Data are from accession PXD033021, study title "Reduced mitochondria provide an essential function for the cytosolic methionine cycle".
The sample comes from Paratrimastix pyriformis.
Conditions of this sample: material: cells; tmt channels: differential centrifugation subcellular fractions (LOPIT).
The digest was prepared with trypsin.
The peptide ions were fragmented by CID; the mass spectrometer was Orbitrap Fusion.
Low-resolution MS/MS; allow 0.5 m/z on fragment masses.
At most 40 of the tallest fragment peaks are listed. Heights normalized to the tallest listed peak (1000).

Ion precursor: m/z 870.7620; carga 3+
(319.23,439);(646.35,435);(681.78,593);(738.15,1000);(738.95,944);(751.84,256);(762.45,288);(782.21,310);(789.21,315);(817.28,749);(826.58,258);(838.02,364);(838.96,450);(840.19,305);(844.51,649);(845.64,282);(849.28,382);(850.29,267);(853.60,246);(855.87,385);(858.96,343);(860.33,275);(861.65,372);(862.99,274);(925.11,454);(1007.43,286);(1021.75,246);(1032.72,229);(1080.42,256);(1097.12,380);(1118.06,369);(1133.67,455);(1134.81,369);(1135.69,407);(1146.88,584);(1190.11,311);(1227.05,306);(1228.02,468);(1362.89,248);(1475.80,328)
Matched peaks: 319.23 [y3 +SGR]; 789.21 [y8]; 1007.43 [y10 +AM(ox)]; 1135.69 [y11 +Q]; 1021.75 [b7]; 1362.89 [b11]; 681.78 [b11^2]; 1475.80 [b12 +L]; 838.02 [b14^2 +QA]; 1032.72 [b18^2]; 1146.88 [b20^2 +DI]; 1190.11 [b21^2 +S]
Proposed peptides:
1. (tmt)-EFATVEDAQAALQAM(ox)NGADISGR, 90%
Monoisotopic mass: 2609.2594 Da
Matched intensity: 27%
Bond coverage: 9 of 22
Protein: Nucleolin S homeolog (PAPYR_8034, A0ABQ8UBH7)
Neutral mass: 2609.264 Da
Cleavage: one end was not made by the enzyme
Order not shown by the fragments: E1-D7, A8-A11, N16-A18, D19-I20, G22-R23